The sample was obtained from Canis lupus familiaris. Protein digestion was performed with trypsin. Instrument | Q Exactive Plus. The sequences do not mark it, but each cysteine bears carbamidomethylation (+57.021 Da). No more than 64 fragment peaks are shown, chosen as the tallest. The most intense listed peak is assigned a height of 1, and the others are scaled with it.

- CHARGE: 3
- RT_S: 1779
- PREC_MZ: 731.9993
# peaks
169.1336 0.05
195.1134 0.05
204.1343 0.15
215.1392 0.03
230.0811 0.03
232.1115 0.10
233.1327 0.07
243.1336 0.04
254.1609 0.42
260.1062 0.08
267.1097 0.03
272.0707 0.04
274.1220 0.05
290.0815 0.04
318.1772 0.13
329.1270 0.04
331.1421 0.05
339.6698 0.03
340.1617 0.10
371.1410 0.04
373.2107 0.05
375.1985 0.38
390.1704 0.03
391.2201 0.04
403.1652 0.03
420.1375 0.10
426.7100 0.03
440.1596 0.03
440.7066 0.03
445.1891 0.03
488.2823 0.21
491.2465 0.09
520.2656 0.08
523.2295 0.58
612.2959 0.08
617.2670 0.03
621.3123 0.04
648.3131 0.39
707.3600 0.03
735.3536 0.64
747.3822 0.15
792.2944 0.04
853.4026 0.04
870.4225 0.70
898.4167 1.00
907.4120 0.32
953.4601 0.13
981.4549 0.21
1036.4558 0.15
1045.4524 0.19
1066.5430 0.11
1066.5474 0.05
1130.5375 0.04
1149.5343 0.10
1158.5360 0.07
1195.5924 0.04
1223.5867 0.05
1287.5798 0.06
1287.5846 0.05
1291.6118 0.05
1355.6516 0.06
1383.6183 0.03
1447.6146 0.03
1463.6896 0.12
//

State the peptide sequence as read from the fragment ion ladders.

Precursor at m/z 731.9993 and 3+, hence neutral mass 2192.976 Da.

y ions: C-terminus first, starting mass water plus a proton (19.018):
y2 204.1343: +185.1165 = a gap consistent with G + K
y3 318.1772: +114.0429 = N
y4 375.1985: +57.0213 = G
y5 488.2823: +113.0838 = L/I
y6 648.3131: +160.0308 = C(+57.02)
y7 747.3822: +99.0691 = V
y8 907.4120: +160.0298 = C(+57.02)
y9 1036.4558: +129.0438 = E
y10 1149.5343: +113.0785 = L/I
Intact peptide (MH+) less the final y ion: 1044.45 = a stretch that the mass alone does not identify

b ions, from the N-terminus, starting at a proton (1.007):
b2 254.1609: +253.1536 = a gap consistent with P + R
b3 391.2201: +137.0592 = H
b4 520.2656: +129.0455 = E
b5 621.3123: +101.0467 = T
b ion 735.3536: +114.0413 = a mass that would fit N, or G + G
b ion 898.4167: +163.0631 = Y
b ion 1045.4524: +147.0357 = M(+15.99)
b ion 1158.5360: +113.0836 = L/I
b ion 1287.5798: +129.0438 = E
b ion 1447.6146: +160.0348 = C(+57.02)

Putting the steps together: [253.1536 Da]HET[114.0413 Da]YM(+15.99)LECVCLGN[185.1165 Da]. This is not a full sequence. Any L could be I.

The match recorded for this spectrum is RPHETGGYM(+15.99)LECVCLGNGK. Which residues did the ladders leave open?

The gap of 253.1536 is RP, calculated 253.154.
The gap of 114.0413 is GG, calculated 114.043.
The gap of 185.1165 is GK, calculated 185.116.
Total: 2192.977 Da calculated, 2192.976 Da from the precursor.

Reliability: firm
Peak annotations: 204.1343 [y(2)] | 215.1392 [internal-LE-28] | 232.1115 [internal-CV-28] | 243.1336 [internal-LE] | 254.1609 [b(2)] | 260.1062 [internal-CV] | 267.1097 [internal-HE] | 272.0707 [internal-EC-18] | 274.1220 [internal-CL] | 290.0815 [internal-EC] | 318.1772 [y(3)] | 331.1421 [internal-CLG] | 339.6698 [b(6)^2+] | 373.2107 [b(3)-18] | 375.1985 [y(4)] | 390.1704 [internal-M(+15.99)LE] | 391.2201 [b(3)] | 403.1652 [internal-LEC] | 420.1375 [internal-CVC] | 440.7066 [b(8)-18^2+] | 445.1891 [internal-CLGN] | 488.2823 [y(5)] | 520.2656 [b(4)] | 523.2295 [b(9)^2+] | 621.3123 [b(5)] | 648.3131 [y(6)] | 707.3600 [a(7)] | 735.3536 [b(7)] | 747.3822 [y(7)] | 870.4225 [a(8)] | 898.4167 [b(8)] | 907.4120 [y(8)] | 981.4549 [b(9)-64] | 1036.4558 [y(9)] | 1045.4524 [b(9)] | 1130.5375 [a(10)] | 1149.5343 [y(10)] | 1158.5360 [b(10)] | 1223.5867 [b(11)-64] | 1287.5798 [b(11)] | 1383.6183 [b(12)-64] | 1447.6146 [b(12)]